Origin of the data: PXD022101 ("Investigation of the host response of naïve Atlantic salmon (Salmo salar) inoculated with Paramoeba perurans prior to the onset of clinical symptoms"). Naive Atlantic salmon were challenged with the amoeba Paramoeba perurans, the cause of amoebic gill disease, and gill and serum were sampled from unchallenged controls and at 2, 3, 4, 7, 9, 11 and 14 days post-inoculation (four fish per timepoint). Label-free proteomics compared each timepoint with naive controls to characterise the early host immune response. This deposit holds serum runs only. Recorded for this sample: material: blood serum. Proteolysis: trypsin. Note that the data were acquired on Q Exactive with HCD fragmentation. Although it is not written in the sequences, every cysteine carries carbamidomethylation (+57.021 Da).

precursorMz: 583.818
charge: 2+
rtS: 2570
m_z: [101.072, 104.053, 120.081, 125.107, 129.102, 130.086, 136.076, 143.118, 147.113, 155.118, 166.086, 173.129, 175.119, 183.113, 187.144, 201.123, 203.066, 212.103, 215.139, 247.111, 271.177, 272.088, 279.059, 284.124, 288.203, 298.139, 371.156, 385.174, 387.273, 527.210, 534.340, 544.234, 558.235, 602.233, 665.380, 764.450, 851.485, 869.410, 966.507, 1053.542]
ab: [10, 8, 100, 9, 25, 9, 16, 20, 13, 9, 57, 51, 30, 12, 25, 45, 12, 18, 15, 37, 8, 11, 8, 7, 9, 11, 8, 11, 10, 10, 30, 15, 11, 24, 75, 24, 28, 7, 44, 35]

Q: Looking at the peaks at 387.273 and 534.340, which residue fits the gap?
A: With a residue mass of 147.068, phenylalanine (F) matches the gap of 147.067.

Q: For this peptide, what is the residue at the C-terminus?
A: Arginine, symbol R.

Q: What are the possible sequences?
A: LSDSVMFVLR
Reliability: almost certain

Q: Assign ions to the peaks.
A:
y1+ 175.12
y2+ 288.20
y3+ 387.27
y4+ 534.34
y5+ 665.38
y6+ 764.45
y7+ 851.49
y8+ 966.51
y9+ 1053.54
b2+ 201.12
y2-NH3+ 271.18
b2-H2O+ 183.11
b3-H2O+ 298.14
b4-H2O+ 385.17
a2+ 173.13
int(SD) 203.07
imm M 104.05
imm F 120.08

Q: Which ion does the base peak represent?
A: You are looking at imm F at m/z 120.081, which corresponds to the immonium ion of phenylalanine.